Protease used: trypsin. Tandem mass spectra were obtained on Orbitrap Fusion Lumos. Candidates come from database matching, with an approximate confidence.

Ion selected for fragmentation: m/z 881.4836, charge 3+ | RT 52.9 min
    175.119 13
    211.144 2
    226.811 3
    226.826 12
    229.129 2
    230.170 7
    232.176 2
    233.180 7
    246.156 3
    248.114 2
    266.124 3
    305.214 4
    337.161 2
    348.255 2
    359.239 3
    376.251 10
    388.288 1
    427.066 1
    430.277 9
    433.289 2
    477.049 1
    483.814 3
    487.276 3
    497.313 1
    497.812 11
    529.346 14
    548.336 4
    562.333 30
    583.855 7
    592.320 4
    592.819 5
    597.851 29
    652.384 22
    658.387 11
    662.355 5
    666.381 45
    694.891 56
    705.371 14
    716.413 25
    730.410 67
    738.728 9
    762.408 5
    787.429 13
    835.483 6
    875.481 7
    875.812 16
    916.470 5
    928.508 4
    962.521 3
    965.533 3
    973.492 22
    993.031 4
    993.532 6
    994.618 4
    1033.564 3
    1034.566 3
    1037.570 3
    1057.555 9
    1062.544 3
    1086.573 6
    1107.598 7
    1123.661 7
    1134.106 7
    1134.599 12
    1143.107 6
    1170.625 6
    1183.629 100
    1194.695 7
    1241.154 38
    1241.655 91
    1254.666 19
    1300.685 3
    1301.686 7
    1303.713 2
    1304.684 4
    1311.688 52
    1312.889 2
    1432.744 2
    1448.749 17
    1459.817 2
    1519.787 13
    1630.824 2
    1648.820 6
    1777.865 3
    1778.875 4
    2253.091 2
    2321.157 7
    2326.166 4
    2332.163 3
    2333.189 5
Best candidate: [TMTpro]-AGK[TMTpro]EEAHGAPLGEEEVALAR
P(correct): 0.99
Alternative assignments: -
Theoretical neutral mass: 2641.4321 Da
Error: -1.2 ppm
Matched intensity: 67%
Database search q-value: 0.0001
Order taken from the database: G2-K3
Identified fragments: y1+ 175.12 | int PL 211.14 | y2-NH3+ 229.13 | y2+ 246.16 | int AHG 266.12 | cleaved tag 305.21 | int AHGA 337.16 | a1+ 348.26 | y3+ 359.24 | b1+ 376.25 | y4+ 430.28 | b3++ 433.29 | b4++ 497.81 | y5+ 529.35 | b5++ 562.33 | y11++ 592.32 | y11++ iso1 592.82 | b6++ 597.85 | y6+ 658.39 | b7++ 666.38 | b8++ 694.89 | b9++ 730.41 | y7+ 787.43 | b11++ 835.48 | precursor-H2O+++ 875.48 | precursor-NH3+++ 875.81 | y8+ 916.47 | b13++ 928.51 | y9+ 973.49 | b14++ 993.03 | b14++ iso1 993.53 | b4+ 994.62 | b15++ 1057.56 | y10+ 1086.57 | b5+ 1123.66 | y19++ 1134.11 | y19++ iso1 1134.60 | y11+ 1183.63 | b6+ 1194.70 | y12+ 1254.67 | y13+ 1311.69 | y14+ 1448.75 | b9+ 1459.82 | y15+ 1519.79 | y16-H2O+ 1630.82 | y16+ 1648.82 | y17+ 1777.87 | y17+ iso1 1778.88